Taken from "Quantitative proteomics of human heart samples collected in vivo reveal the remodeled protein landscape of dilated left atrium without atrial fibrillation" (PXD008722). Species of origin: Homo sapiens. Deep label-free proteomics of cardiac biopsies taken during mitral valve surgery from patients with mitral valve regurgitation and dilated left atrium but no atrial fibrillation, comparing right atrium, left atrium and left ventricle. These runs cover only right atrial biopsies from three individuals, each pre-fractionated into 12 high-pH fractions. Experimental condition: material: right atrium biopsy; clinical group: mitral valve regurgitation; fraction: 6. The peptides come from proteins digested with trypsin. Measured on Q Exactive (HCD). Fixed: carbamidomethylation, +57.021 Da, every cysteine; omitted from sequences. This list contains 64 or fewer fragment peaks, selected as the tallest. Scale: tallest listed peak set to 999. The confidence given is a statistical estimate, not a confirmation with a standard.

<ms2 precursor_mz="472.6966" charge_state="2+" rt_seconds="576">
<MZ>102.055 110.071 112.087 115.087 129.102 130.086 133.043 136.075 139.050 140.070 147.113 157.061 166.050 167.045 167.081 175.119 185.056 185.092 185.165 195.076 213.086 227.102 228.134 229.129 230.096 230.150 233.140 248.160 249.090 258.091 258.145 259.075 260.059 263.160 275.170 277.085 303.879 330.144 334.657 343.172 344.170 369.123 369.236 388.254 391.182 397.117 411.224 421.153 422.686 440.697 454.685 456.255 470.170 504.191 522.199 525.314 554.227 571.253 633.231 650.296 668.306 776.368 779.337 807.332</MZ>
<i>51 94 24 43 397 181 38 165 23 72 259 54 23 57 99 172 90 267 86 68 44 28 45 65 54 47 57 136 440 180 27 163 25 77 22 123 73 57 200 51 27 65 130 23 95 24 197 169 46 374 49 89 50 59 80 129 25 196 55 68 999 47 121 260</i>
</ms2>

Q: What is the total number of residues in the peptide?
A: It contains 7 residues.

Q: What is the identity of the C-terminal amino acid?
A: K, lysine.

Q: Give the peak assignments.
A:
147.113  y1 +K
248.160  y2 +T
411.224  y3 +Y
571.253  y4 +C
668.306  y5 +P
334.657  y5++
277.085  b2 +M[Oxidation]E
129.102  y1-H2O
130.086  y1-NH3
230.150  y2-H2O
554.227  y4-NH3
650.296  y5-H2O
779.337  y6-H2O
213.086  b2-CH4SO
259.075  b2-H2O
470.170  b4-CH4SO
633.231  b5-CH4SO
249.090  a2
440.697  precursor-CH4SO++
227.102  int EP
230.096  int PC-CO
258.091  int PC
421.153  int PCY
522.199  int PCYT
102.055  imm(E)
133.043  imm(C(cam))
136.075  imm(Y)

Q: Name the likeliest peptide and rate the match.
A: M[Oxidation]EPCYTK
Assignment confidence: very high, 99%

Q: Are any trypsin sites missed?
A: Zero missed sites.

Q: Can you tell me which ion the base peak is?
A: The peak at m/z 668.306 comes from y5, that is, the last 5 residues (PCYTK), charge 1+.

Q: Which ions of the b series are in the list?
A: b2.

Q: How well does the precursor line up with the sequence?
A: Against the calculated m/z of 472.6962, the error is +0.7 ppm.